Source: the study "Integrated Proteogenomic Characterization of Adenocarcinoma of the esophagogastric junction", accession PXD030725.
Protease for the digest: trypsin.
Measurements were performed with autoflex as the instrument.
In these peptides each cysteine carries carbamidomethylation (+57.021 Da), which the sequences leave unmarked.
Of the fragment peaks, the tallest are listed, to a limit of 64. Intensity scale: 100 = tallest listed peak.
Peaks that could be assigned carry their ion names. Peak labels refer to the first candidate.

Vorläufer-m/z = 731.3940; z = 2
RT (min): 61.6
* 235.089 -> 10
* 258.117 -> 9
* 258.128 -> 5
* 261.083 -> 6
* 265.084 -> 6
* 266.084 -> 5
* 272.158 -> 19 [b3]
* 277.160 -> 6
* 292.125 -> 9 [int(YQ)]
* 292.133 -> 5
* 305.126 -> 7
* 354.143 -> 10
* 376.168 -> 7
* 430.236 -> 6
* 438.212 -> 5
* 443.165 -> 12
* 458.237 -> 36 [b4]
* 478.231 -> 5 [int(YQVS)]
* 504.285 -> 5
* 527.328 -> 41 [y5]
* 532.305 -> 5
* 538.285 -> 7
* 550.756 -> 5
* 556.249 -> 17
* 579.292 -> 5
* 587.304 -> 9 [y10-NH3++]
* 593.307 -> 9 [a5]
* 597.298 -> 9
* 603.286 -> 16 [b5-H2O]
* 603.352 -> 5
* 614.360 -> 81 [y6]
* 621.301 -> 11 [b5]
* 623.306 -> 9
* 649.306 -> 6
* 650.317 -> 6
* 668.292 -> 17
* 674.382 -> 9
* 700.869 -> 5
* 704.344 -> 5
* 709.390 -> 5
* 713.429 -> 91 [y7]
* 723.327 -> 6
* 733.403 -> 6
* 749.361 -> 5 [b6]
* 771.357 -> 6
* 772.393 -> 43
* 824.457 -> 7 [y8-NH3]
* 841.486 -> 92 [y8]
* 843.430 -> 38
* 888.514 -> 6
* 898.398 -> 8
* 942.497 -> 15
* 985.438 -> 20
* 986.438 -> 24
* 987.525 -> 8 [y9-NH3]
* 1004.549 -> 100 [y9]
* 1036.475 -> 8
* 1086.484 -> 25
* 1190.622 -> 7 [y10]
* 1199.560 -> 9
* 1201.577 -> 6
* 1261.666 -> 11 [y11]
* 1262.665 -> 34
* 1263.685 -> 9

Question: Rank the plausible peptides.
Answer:
* TVAWYQVSPLAAR: 99%

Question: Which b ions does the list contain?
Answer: b3, b4, b5 and b6.

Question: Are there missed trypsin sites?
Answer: There are none.